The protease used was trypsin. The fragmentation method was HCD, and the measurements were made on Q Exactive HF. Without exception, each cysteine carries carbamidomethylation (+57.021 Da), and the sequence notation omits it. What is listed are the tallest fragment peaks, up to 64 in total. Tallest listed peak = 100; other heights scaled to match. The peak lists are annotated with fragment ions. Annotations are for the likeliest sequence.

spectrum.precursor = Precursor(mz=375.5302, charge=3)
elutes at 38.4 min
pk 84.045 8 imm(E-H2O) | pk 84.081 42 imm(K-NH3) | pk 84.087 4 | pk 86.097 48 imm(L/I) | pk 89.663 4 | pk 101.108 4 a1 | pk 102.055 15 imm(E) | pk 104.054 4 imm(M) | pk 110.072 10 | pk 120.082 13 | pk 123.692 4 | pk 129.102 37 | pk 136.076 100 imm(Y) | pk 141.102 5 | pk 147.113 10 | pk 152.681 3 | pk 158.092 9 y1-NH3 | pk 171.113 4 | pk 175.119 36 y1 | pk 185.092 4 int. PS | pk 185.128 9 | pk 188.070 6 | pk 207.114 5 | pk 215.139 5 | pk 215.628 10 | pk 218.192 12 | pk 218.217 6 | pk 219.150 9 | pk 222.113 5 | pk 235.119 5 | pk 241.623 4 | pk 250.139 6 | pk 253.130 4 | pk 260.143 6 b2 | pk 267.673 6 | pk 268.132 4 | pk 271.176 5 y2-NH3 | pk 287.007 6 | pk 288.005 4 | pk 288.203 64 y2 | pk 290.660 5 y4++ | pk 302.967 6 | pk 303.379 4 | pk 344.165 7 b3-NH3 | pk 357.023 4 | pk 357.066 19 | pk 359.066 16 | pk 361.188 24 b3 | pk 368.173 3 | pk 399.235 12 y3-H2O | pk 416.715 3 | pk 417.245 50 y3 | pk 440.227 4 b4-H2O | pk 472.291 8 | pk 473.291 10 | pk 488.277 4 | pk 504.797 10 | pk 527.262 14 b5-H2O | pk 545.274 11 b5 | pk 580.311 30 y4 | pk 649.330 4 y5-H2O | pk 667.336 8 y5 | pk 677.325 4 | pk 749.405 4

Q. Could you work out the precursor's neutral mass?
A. Neutral mass: 1123.569 Da; formula: (m/z − 1.00728) × 3.

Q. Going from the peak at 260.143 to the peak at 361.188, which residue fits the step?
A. Here the gap is 101.045, a match for threonine (T) with its residue mass of 101.048.

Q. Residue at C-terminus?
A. That is arginine (R).

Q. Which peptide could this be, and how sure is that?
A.
1. KMTPSYEIR (very strong)

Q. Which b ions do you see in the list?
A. b2, b3 and b5.